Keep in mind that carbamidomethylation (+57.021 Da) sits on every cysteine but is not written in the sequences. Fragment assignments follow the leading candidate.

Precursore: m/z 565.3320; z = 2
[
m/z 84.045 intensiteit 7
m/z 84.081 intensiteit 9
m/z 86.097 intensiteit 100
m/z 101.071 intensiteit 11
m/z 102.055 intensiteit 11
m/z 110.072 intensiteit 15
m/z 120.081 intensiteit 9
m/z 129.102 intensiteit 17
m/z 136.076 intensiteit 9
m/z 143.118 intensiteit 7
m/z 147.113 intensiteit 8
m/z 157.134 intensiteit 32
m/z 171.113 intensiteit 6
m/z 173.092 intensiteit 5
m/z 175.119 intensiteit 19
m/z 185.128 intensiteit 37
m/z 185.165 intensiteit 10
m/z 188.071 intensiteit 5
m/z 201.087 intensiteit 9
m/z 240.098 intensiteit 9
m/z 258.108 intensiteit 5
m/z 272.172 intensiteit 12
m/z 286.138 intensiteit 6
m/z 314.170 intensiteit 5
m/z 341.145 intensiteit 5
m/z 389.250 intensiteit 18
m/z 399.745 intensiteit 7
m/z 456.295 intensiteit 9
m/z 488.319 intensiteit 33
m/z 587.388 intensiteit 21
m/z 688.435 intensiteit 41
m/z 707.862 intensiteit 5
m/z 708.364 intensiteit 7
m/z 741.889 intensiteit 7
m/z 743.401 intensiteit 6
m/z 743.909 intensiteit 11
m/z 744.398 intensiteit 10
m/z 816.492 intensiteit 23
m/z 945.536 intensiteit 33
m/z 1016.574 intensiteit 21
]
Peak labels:
175.119 → y1 +R
389.250 → y3 +TL
488.319 → y4 +V
587.388 → y5 +V
688.435 → y6 +T
816.492 → y7 +Q
945.536 → y8 +E
1016.574 → y9 +A
185.128 → b2 +IA
314.170 → b3 +E
399.745 → y7-H2O^2
157.134 → a2
173.092 → int AE-CO
201.087 → int AE
240.098 → int EQ-H2O
258.108 → int EQ
84.045 → imm(E-H2O)
86.097 → imm(L/I)
101.071 → imm(Q)
102.055 → imm(E)
Assignment: IAEQTVVTLR
Certainty: 0.99
PTMs: none | Mass error: -0.7 ppm | Intensity explained: 72% | Cleavages seen: 8 of 9 | Protein: Ras GTPase-activating-like protein IQGAP2 (IQGAP2, Q13576) | Protein positions: 229-238 | Species: Homo sapiens | Observed mass: 1128.649 Da | Order not shown by the fragments: T8-L9

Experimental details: The biological material was derived from Homo sapiens. Sample details: run type: fraction series; strain: Hep3B; material: cells; health: hepatocellular carcinoma; method: Q Exactive, data-dependent LC-MS/MS; fraction: fraction 5. Frag. method: HCD.